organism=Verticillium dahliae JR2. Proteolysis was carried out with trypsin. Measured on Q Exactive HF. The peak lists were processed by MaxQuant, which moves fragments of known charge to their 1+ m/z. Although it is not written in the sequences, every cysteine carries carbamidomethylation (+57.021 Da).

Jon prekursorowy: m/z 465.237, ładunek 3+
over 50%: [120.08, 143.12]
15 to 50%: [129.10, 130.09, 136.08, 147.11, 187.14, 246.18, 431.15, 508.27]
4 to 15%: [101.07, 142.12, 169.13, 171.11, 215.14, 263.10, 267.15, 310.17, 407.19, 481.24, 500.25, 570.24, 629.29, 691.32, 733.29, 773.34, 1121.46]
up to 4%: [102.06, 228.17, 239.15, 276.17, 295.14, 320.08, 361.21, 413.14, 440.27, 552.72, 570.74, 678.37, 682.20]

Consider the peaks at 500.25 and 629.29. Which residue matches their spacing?
Subtraction gives 129.04, which matches the residue mass of glutamate (E) (129.04).

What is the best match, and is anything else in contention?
{"VREDESGIFDVK": 0.99}

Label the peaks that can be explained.
147.11 (y1 +K), 246.18 (y2 +V), 361.21 (y3 +D), 508.27 (y4 +F), 678.37 (y6 +GI), 500.25 (b4), 629.29 (b5 +E), 773.34 (b7 +SG), 129.10 (y1-H2O), 130.09 (y1-NH3), 228.17 (y2-H2O), 239.15 (b2-NH3), 120.08 (b2-NH3++), 102.06 (immonium E)

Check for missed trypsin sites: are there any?
Number missed: 1, directly after R2.